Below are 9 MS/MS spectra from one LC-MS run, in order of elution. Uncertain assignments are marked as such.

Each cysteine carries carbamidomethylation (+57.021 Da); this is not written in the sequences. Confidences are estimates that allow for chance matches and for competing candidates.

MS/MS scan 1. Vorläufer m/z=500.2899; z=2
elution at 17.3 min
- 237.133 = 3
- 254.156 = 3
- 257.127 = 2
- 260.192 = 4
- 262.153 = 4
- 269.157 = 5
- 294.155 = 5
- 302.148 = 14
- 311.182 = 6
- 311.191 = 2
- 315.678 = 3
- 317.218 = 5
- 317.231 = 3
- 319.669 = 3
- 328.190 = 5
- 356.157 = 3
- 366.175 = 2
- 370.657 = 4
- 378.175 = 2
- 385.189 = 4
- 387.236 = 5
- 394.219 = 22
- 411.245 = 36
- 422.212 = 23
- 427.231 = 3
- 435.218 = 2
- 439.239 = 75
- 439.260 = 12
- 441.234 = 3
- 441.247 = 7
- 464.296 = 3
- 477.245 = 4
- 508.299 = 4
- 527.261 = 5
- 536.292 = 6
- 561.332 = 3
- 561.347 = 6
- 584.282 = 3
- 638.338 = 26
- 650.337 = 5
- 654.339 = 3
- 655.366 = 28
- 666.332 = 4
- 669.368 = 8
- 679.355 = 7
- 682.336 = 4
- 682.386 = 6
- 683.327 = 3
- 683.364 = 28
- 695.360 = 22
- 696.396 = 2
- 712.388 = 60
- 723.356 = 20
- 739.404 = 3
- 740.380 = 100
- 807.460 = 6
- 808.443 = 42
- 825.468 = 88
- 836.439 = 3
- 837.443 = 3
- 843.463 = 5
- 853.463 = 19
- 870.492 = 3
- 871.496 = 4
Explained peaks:
b2-17: 237.133
b2: 254.156
y2: 260.192
b3-17: 294.155
int PFG: 302.148
b3: 311.182
y3: 317.218
a4: 411.245
b4-17: 422.212
b8^2: 427.231
b4: 439.239
a5: 508.299
int PGQPF: 527.261
b5: 536.292
y5: 561.332
int PGQPFG: 584.282
a6: 655.366
b6-17: 666.332
b6: 683.364
a7: 712.388
b7-17: 723.356
b7: 740.380
a8: 825.468
b8-17: 836.439
y8: 843.463
b8: 853.463
Peptide matches:
* RPGQPFGLK	99%
Modifications: none | Bond coverage: 8 of 8 | Observed mass: 998.565 Da | Order not fixed by the main ion series: none

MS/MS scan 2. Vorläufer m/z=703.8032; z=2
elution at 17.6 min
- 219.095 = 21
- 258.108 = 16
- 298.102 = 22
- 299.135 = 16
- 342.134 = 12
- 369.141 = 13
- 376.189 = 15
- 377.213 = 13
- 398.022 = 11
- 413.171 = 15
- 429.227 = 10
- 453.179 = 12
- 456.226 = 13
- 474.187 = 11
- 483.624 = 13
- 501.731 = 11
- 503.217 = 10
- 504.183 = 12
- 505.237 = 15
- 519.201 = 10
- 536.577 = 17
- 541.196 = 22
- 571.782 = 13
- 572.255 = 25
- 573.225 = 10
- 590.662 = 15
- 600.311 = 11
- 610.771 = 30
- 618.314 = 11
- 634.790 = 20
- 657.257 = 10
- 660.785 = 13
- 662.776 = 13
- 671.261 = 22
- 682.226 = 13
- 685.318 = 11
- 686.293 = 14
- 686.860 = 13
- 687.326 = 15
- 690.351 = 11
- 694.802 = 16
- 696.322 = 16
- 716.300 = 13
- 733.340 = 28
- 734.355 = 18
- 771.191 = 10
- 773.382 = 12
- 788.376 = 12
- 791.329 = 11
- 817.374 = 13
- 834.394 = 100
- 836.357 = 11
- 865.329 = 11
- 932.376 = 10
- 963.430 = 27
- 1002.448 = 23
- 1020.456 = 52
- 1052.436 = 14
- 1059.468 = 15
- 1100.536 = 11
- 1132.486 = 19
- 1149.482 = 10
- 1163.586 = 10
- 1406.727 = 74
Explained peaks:
b3: 258.108
b4-18: 369.141
y3: 376.189
y9-18^2: 501.731
y4: 505.237
b6: 573.225
y5-18: 600.311
y11^2: 610.771
y5: 618.314
prec-18^2: 694.802
y6: 733.340
y7-17: 817.374
y7: 834.394
y8: 963.430
y9-18: 1002.448
y9: 1020.456
y10-17: 1132.486
y10: 1149.482
Peptide matches:
* ADAEGETDLENSR	99%
Modifications: none | Bond coverage: 9 of 12 | Observed mass: 1405.592 Da | Order not fixed by the main ion series: A1-D2, N11-R13

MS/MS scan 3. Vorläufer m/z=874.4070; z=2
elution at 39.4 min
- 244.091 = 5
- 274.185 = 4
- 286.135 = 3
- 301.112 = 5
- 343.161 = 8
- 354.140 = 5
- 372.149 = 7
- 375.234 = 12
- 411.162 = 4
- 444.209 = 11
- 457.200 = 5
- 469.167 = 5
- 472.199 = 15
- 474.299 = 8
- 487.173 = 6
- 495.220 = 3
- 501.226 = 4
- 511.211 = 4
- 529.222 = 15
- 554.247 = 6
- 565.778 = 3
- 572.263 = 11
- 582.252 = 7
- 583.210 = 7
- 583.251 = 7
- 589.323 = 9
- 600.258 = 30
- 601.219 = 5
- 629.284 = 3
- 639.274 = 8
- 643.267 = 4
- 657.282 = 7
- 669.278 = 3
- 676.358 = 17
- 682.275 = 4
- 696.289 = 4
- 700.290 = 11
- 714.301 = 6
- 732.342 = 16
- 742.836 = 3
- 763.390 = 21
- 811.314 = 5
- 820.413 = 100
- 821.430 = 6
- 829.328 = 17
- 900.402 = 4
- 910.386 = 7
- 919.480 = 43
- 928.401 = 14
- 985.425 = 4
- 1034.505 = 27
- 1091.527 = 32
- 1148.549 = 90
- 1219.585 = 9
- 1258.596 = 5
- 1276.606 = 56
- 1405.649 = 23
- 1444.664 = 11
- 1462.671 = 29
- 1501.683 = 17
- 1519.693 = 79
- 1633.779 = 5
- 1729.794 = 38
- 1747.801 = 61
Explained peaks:
int GGE: 244.091
y2: 274.185
b3: 286.135
int GGEG: 301.112
b4: 343.161
y3: 375.234
a5: 444.209
b5: 472.199
y4: 474.299
a6: 501.226
b6-18: 511.211
b6: 529.222
y12-18^2: 565.778
a7: 572.263
b7-18: 582.252
y5: 589.323
b7: 600.258
a8: 629.284
b8-18: 639.274
b8: 657.282
y6: 676.358
b9-18: 696.289
b9: 714.301
y7: 763.390
b10-18: 811.314
y8: 820.413
b10: 829.328
a11: 900.402
b11-18: 910.386
y9: 919.480
b11: 928.401
b12: 985.425
y10: 1034.505
y11: 1091.527
y12: 1148.549
y13: 1219.585
y14-18: 1258.596
y14: 1276.606
y15: 1405.649
y16-18: 1444.664
y16: 1462.671
y17-18: 1501.683
y17: 1519.693
prec: 1747.801
Peptide matches:
* DIGGEGAGGDVGSSDVTVR	99%
Modifications: none | Bond coverage: 16 of 18 | Observed mass: 1746.799 Da | Order not fixed by the main ion series: D1-I2, V18-R19

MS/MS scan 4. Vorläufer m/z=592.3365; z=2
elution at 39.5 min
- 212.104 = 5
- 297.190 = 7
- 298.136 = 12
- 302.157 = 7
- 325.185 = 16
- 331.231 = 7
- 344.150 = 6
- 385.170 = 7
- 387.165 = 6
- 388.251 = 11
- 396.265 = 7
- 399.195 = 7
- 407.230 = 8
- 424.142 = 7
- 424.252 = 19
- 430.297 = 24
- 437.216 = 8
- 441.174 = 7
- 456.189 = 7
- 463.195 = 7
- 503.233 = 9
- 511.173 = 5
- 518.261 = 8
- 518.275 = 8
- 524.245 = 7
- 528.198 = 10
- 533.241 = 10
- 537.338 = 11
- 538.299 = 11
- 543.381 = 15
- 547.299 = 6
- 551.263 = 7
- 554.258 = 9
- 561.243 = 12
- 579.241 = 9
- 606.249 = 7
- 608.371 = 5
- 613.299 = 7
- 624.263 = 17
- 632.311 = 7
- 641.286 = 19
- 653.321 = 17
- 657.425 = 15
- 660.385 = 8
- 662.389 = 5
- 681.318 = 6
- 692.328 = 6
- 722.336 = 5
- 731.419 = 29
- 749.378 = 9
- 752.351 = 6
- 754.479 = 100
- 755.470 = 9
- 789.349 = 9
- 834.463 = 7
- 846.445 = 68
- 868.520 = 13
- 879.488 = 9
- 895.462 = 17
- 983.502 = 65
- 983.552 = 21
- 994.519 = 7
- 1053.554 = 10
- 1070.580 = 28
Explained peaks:
b3-18: 298.136
int PNI: 325.185
y3: 331.231
int PNIV: 424.252
y4: 430.297
int DNPN: 441.174
int PNIVI: 537.338
y5: 543.381
int PNIVIA: 608.371
b6-17: 624.263
b6: 641.286
y6: 657.425
y7: 754.479
y8: 868.520
y9: 983.552
y10-17: 1053.554
y10: 1070.580
Peptide matches:
* LSDNPNIVIAK	99%
Modifications: none | Bond coverage: 8 of 10 | Observed mass: 1182.658 Da | Order not fixed by the main ion series: I9-K11

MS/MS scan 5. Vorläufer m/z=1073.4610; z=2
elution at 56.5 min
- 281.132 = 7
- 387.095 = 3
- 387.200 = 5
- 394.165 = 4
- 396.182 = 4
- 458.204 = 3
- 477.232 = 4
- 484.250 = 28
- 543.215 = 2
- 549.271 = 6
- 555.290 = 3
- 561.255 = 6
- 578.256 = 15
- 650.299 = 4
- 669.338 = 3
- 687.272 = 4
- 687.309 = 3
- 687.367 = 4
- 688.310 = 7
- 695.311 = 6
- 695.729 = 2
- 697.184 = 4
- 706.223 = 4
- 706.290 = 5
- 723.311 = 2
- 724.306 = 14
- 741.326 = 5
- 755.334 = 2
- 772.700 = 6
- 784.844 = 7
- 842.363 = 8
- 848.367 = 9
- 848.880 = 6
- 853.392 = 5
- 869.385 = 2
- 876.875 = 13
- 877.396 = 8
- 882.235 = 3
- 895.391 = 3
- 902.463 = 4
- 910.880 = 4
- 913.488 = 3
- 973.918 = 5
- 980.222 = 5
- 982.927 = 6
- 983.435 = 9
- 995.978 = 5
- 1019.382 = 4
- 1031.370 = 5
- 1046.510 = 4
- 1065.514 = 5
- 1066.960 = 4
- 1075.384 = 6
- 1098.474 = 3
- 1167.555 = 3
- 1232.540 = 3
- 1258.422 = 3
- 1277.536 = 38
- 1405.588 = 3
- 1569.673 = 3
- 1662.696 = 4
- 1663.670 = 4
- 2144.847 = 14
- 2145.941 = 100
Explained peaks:
y3: 387.200
b4: 394.165
y4: 484.250
y5: 555.290
b6: 578.256
y6: 669.338
int PNPSYQ: 687.309
b7-18: 723.311
b7-17: 724.306
b7: 741.326
y13^2: 784.844
b8: 869.385
y15^2: 876.875
y17-17^2: 973.918
y11: 1277.536
y12: 1405.588
b15: 1662.696
Peptide matches:
* (-17.03)-QAPNPSYQPMCGYNAPPDR	90%
Modifications: cyclisation to pyroglutamate on the N-terminus | Bond coverage: 8 of 18 | Observed mass: 2144.907 Da | Order not fixed by the main ion series: Q1-N4, P5-S6, P9-Y13, P17-R19

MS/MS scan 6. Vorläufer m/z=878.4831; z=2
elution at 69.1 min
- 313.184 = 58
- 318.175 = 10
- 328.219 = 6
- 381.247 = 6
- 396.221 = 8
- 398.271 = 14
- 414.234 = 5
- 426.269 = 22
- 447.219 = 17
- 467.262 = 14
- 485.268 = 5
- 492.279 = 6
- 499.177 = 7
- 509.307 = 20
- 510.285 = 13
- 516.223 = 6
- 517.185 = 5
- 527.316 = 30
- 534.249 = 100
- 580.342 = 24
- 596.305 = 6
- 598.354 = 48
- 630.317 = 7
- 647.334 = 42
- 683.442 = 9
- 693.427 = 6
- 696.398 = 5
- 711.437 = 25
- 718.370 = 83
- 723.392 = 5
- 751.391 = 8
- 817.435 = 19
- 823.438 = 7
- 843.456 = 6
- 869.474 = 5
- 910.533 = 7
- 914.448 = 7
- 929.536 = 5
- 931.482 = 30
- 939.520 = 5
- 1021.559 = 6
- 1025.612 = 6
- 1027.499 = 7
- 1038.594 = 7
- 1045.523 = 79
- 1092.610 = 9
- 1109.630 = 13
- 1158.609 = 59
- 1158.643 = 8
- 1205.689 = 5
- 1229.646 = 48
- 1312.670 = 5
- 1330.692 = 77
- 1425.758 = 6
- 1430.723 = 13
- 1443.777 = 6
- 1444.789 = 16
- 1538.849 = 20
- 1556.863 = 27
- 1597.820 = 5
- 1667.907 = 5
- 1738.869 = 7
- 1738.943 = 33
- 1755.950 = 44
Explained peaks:
b3: 313.184
y3: 318.175
b4: 426.269
y4: 447.219
b5-18: 509.307
b5-17: 510.285
b5: 527.316
y5: 534.249
b6-18: 580.342
b6: 598.354
y6: 647.334
a7: 683.442
b7-18: 693.427
b7: 711.437
y7: 718.370
y8: 817.435
prec-18^2: 869.474
y9-17: 914.448
y9: 931.482
b9: 939.520
b10-17: 1021.559
b10: 1038.594
y10: 1045.523
b11-17: 1092.610
b11: 1109.630
y11: 1158.609
b12-17: 1205.689
y12: 1229.646
y13-18: 1312.670
y13: 1330.692
y14-18: 1425.758
y14: 1443.777
y15-18: 1538.849
y15: 1556.863
y16-17: 1667.907
prec: 1755.950
Peptide matches:
* AQLLTALNNVAISEGNK	99%
Modifications: none | Bond coverage: 13 of 16 | Observed mass: 1754.952 Da | Order not fixed by the main ion series: A1-Q2, G15-K17

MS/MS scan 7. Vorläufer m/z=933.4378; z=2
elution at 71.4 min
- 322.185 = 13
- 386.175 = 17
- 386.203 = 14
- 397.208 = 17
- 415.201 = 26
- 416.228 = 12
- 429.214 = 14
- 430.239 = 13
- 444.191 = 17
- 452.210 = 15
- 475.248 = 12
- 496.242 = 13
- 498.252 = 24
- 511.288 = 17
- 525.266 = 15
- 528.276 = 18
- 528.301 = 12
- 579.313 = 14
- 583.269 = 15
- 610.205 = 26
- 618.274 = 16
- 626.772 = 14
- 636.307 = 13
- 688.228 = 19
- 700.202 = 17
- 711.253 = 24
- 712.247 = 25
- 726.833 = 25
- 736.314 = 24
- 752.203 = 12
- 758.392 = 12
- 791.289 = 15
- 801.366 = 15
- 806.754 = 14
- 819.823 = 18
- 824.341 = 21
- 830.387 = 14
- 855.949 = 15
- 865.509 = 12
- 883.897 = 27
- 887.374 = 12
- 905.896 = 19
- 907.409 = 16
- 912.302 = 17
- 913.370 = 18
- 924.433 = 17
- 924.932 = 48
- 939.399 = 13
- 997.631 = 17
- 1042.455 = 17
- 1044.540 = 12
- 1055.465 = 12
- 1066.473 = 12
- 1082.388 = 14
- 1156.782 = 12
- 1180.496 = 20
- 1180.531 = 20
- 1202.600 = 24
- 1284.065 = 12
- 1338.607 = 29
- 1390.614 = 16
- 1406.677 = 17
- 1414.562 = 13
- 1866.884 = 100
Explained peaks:
b4-18: 397.208
b5: 528.301
y4: 610.205
y5: 711.253
y6: 824.341
y15^2: 883.897
prec-18^2: 924.433
prec-17^2: 924.932
y9: 1180.496
Peptide matches:
* VSVEISAQDLLTCCDR	90%
Modifications: only the fixed ones | Bond coverage: 6 of 15 | Observed mass: 1864.861 Da | Order not fixed by the main ion series: S2-I5, S6-A7, Q8-L10, C13-R16

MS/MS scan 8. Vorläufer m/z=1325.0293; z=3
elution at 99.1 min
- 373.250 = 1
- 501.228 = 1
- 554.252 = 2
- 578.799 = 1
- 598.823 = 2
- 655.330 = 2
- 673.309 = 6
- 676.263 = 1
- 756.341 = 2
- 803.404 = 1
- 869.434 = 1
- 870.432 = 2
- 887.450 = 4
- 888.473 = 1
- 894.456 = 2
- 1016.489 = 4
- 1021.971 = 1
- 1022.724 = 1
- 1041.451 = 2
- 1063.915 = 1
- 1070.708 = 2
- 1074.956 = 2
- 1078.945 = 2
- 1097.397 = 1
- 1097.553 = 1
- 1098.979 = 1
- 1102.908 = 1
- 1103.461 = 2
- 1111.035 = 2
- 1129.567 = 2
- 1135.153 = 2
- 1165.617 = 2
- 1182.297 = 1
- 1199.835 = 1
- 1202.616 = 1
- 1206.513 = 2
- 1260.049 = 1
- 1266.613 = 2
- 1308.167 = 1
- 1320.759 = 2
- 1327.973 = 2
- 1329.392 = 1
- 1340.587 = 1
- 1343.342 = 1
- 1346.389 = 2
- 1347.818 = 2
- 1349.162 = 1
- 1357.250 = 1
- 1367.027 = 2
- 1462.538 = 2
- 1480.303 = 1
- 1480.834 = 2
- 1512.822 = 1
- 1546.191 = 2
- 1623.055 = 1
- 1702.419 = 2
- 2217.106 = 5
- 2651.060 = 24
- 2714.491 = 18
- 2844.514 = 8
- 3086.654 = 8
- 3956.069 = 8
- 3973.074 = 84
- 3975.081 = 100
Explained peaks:
b6: 501.228
b7-18: 554.252
b8: 673.309
b9-18: 756.341
b10-18: 869.434
b10: 887.450
b11: 1016.489
b12: 1129.567
y20^2: 1135.153
y24^2: 1357.250
y25: 2844.514
y27: 3086.654
prec: 3973.074
Peptide matches:
* GTEAAAATTIEIMPM(+15.99)SLPDSVILNRPFLVLIVEDTTK	55%
* something else	45%
Observed mass: 3972.066 Da

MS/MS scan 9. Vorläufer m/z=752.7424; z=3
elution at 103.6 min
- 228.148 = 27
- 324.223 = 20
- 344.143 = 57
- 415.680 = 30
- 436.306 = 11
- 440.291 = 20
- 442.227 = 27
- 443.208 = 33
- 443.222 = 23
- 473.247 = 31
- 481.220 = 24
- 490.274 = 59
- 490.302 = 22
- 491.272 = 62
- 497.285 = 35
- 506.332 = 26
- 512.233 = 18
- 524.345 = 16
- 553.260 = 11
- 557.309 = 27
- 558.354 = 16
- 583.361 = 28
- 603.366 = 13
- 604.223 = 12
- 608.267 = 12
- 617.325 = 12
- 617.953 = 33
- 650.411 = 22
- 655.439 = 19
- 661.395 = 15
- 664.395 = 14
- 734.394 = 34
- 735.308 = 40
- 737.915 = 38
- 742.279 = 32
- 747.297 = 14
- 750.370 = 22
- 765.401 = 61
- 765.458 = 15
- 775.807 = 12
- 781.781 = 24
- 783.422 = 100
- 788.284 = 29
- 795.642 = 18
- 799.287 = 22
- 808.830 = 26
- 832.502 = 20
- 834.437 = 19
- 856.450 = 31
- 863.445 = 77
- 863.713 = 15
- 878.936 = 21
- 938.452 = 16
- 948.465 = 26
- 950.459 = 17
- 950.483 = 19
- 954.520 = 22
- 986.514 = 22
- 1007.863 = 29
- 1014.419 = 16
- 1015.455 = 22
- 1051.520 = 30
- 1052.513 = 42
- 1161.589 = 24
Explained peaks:
b3: 344.143
int DVIN: 442.227
b4: 443.208
y4-17: 473.247
y4: 490.274
int PLLVT: 524.345
y5: 603.366
y6: 734.394
b7-18: 765.401
b7: 783.422
y7: 863.445
y8: 950.483
y9: 1051.520
Peptide matches:
* DLDVINIPLLVTSEMLPAFR	90%
Modifications: none | Bond coverage: 9 of 19 | Observed mass: 2255.205 Da | Order not fixed by the main ion series: D1-D3, I5-I7, P8-V11, P17-R20

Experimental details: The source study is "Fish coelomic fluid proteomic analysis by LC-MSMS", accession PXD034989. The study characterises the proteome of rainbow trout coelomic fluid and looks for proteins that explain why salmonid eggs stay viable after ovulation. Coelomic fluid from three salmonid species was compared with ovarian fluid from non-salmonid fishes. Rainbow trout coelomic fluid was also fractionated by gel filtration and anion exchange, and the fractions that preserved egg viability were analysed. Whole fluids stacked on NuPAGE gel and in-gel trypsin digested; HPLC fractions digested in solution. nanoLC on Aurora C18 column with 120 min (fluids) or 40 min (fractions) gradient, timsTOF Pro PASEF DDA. The peptides result from digestion with trypsin. The mass spectrometer used for acquisition was timsTOF Pro.